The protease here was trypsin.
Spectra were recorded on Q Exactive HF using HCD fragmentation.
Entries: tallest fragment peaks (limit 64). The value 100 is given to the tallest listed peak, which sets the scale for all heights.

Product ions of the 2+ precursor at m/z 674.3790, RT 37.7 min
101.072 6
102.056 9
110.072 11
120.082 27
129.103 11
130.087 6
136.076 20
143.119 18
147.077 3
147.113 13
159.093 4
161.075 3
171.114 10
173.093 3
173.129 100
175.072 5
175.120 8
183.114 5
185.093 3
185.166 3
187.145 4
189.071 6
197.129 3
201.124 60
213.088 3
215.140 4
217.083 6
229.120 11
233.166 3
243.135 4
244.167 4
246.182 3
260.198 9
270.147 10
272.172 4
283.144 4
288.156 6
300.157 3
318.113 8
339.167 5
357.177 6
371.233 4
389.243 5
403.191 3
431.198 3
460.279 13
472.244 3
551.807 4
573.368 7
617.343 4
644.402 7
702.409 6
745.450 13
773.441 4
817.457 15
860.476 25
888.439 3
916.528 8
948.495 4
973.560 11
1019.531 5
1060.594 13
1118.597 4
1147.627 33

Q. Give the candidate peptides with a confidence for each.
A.
1. SLSSLDTALAELK [0.99]

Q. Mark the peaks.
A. Imm-E (102.056) | y1-H2O (129.103) | y1-NH3 (130.087) | int. SS-CO (147.077) | y1 (147.113) | int. TA (173.093) | a2 (173.129) | int. SS (175.072) | b2-H2O (183.114) | b2 (201.124) | int. EL-CO (215.140) | int. DT (217.083) | int. LD (229.120) | int. EL (243.135) | y2 (260.198) | b3-H2O (270.147) | b3 (288.156) | b4-H2O (357.177) | y3-H2O (371.233) | y3 (389.243) | y4 (460.279) | y5 (573.368) | y6 (644.402) | y7 (745.450) | y8 (860.476) | y9 (973.560) | y10 (1060.594) | y11 (1147.627)